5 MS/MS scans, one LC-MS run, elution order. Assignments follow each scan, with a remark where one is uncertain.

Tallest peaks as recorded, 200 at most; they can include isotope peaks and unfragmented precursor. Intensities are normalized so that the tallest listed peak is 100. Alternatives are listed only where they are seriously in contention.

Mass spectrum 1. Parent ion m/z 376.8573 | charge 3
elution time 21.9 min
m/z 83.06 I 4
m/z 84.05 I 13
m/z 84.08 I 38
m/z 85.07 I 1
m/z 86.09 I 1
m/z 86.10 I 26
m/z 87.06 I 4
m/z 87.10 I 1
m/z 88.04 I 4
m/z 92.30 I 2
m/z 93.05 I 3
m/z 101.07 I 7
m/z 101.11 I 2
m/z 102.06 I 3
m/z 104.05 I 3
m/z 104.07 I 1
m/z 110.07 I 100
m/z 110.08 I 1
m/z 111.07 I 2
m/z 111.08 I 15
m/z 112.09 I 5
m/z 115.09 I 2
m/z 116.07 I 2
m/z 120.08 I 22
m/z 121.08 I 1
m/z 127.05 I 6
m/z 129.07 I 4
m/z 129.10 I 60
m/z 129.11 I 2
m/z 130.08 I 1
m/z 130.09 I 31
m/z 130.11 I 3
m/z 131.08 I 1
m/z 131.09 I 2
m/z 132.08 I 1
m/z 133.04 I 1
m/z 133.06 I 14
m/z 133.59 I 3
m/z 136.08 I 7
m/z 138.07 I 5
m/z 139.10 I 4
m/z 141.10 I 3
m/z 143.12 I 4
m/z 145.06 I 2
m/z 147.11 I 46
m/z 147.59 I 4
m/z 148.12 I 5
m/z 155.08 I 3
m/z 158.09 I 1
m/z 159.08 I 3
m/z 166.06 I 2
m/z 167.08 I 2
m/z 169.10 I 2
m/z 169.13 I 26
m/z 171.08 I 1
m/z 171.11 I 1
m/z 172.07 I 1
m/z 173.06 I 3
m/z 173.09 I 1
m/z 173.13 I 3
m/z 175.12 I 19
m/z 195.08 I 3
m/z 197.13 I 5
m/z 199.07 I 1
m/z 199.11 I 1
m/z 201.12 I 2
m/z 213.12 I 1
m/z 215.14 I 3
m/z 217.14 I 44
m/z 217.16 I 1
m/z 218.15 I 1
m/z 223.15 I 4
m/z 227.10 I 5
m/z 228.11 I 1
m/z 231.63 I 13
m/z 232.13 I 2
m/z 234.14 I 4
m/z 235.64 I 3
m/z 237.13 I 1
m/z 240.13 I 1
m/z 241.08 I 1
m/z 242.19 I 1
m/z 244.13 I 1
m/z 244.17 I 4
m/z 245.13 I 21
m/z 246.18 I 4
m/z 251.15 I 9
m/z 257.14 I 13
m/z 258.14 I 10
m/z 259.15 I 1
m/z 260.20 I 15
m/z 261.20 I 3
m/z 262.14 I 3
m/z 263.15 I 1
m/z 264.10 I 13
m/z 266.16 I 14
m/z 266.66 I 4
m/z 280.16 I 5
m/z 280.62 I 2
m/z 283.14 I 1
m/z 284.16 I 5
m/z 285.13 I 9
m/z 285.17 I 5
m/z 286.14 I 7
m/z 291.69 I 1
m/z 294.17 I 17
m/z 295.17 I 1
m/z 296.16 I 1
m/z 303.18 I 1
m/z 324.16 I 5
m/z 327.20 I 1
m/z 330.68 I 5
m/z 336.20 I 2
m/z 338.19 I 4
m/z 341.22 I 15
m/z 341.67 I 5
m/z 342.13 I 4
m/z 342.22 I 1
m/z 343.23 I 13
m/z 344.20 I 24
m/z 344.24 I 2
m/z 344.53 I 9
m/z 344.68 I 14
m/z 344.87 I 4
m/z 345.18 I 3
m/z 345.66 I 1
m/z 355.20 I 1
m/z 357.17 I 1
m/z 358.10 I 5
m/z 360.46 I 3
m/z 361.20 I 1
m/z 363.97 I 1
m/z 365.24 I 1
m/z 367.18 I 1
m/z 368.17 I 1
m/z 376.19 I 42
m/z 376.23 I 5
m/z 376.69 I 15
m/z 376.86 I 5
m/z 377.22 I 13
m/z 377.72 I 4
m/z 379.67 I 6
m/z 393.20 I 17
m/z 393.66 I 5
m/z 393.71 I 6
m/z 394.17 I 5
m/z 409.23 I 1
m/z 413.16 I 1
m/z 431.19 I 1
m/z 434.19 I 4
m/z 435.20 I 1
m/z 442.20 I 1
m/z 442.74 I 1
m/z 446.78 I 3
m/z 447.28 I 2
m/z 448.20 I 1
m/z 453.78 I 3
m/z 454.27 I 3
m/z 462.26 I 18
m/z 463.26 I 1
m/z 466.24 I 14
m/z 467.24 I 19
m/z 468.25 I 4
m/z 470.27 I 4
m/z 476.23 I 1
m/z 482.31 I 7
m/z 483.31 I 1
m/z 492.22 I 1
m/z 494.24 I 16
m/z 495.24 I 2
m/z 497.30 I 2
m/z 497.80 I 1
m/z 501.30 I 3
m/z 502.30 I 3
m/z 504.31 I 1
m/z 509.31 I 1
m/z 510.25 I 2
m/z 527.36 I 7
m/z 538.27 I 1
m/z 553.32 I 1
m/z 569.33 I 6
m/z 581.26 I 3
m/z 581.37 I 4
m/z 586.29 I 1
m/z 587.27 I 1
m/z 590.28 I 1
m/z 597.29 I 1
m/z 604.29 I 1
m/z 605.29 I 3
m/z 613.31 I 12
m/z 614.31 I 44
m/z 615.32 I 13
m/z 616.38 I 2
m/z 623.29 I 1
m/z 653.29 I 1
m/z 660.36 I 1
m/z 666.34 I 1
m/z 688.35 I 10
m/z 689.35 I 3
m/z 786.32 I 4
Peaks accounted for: 110.07 = imm(H) | 129.10 = y1-H2O | 147.11 = y1 | 84.08 = imm(K-NH3) | 130.09 = y1-NH3 | 344.20 = precursor-H3PO4(3+) | 462.26 = b4-H3PO4 | 294.17 = b2 | 393.20 = b7-H3PO4(2+) | 111.08 = imm(H) isotope | 344.68 = b6-H3PO4(2+) | 343.23 = y3 | 84.05 = imm(E-H2O) | 231.63 = b4-H3PO4(2+) | 688.35 = b6-H3PO4 | 344.53 = precursor-H3PO4(3+) isotope | 569.33 = y5 | 112.09 = imm(R-NH3) | 376.86 = precursor(3+) | 324.16 = int. PEP | 285.17 = y5(2+) | 280.16 = b5-H3PO4(2+) | 148.12 = y1 isotope | 246.18 = y2 | 147.59 = b2(2+) | 786.32 = b6 | 344.87 = precursor-H3PO4(3+) 2nd isotope | 345.18 = b6-H3PO4(2+) isotope | 102.06 = imm(E) | 454.27 = y4-H2O | 689.35 = b6-H3PO4 isotope | 232.13 = b4-H3PO4(2+) isotope | 344.24 = y3 isotope | 131.09 = y1-NH3 isotope | 101.11 = imm(K) | 280.62 = b4(2+) | 129.11 = a1 | 463.26 = b4-H3PO4 isotope | 442.20 = b7(2+) | 365.24 = a3 | 442.74 = b8-H3PO4(2+) | 295.17 = b2 isotope
Likeliest peptide: RHVS(ph)PEPVK
Posterior probability: 95%
Modified residues: phosphorylation on S4
Elemental formula: C46H78N15O16P
Calculated monoisotopic mass: 1127.5489 Da
Protein match: Proliferation marker protein Ki-67 (Mki67, E9PVX6)

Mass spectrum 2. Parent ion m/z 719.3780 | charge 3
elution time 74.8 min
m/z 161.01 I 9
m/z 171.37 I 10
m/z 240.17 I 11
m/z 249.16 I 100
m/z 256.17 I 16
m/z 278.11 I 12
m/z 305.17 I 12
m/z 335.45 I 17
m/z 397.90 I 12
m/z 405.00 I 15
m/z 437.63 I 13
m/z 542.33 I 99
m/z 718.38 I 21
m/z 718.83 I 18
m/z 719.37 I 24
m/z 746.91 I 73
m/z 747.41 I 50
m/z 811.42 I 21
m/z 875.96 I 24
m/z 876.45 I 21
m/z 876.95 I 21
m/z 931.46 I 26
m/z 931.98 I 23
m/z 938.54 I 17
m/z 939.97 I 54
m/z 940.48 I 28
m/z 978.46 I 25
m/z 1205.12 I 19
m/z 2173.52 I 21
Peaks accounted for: 249.16 = a2 | 542.33 = y5 | 746.91 = y14(2+) | 939.97 = y17(2+) | 747.41 = y14(2+) isotope | 940.48 = y17(2+) isotope | 931.46 = y17-NH3(2+) | 875.96 = y16(2+) | 811.42 = y15(2+)
Likeliest peptide: YLQEEPRPPSDSTIPGIQK via the M+1 peak
Posterior probability: 90%
Modified residues: none
Elemental formula: C95H151N25O32
Calculated monoisotopic mass: 2154.0957 Da
Protein match: Threonylcarbamoyladenosine tRNA methylthiotransferase (Cdkal1, Q91WE6)

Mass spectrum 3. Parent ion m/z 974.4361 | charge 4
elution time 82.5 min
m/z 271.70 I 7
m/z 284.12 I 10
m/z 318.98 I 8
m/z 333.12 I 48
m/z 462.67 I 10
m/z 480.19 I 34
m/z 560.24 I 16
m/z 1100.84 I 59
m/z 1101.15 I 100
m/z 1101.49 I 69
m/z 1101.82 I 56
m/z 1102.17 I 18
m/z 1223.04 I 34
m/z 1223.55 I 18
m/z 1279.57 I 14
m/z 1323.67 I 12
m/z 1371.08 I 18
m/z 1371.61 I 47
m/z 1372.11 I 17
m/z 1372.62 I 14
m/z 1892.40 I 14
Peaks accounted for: 333.12 = b3 | 480.19 = b4 | 1223.04 = y22(2+) | 1223.55 = y22(2+) isotope | 560.24 = int. PGEEF | 284.12 = int. PGE
Likeliest peptide: SNMFIPGEEFPAQPQQQHSHQGLDDDSQPAENGEK via the M+2 peak
Posterior probability: 50%
Alternative assignments: another sequence or form, 50%

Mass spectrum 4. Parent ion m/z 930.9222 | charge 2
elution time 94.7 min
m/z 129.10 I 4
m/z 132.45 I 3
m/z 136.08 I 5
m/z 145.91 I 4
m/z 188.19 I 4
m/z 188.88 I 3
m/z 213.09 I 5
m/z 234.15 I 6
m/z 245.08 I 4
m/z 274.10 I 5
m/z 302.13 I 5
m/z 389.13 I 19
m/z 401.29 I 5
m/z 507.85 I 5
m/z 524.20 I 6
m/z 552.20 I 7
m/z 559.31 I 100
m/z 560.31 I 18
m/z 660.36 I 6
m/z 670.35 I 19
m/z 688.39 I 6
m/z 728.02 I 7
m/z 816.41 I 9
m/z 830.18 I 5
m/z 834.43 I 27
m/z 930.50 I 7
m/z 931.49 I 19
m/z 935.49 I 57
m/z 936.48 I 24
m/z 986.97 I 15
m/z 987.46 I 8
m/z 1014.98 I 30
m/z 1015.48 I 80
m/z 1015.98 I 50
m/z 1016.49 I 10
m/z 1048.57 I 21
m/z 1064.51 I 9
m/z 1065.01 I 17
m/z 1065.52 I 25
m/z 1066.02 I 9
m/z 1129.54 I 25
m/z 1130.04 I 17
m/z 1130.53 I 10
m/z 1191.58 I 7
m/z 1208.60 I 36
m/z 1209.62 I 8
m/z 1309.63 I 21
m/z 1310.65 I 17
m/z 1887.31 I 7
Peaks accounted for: 559.31 = y5 | 935.49 = y8 | 1208.60 = y10 | 834.43 = y7 | 936.48 = y8 isotope | 1048.57 = y9 | 670.35 = y6-NH3 | 389.13 = b4 | 560.31 = y5 isotope | 1191.58 = y10-NH3 | 552.20 = b5 | 234.15 = y2 | 213.09 = int. PD | 136.08 = imm(Y) | 274.10 = b3 | 245.08 = int. ED | 129.10 = y1-H2O
Likeliest peptide: SGEDYTC(cam)ITFQPDLSK
Posterior probability: 99%
Modified residues: carbamidomethylation on C7
Elemental formula: C80H121N19O30S
Calculated monoisotopic mass: 1859.8247 Da
Protein match: DNA topoisomerase 2-alpha (Top2a, Q01320)
Specificity: one end was not made by the enzyme

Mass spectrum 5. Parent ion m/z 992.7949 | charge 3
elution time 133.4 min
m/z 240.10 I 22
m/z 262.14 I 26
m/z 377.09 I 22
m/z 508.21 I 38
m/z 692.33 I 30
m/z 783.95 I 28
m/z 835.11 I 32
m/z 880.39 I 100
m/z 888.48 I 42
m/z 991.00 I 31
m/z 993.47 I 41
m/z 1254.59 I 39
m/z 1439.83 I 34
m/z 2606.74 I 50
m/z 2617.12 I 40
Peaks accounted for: 880.39 = y8 | 2617.12 = y23-NH3 | 1254.59 = y11 | 508.21 = y4 | 692.33 = y6 | 262.14 = y2
Likeliest peptide: LLNYVNEEPQDANGYFNLGMLAMDDK via the M+2 peak
Posterior probability: 45%
Alternative assignments: LLNYVNEEPQDAN(deam)GYFNLGMLAMDDK via the M+1 peak, 10%; another sequence or form, 45%
Either deamidation, or the instrument picked a heavier isotope.

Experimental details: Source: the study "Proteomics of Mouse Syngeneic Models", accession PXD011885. This sample is of Mus musculus origin. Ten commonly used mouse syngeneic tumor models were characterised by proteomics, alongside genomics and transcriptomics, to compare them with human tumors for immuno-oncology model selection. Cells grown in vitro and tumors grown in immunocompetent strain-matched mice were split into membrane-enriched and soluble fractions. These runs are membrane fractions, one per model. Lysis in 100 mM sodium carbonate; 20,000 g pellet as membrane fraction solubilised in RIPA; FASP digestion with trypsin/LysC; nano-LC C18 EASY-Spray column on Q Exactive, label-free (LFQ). Sample conditions: strain: MC38; tumor type: colorectal cancer; extract: membrane-enriched fraction. Proteolytic enzyme: trypsin. The peptide ions were fragmented by HCD; the mass spectrometer was Q Exactive.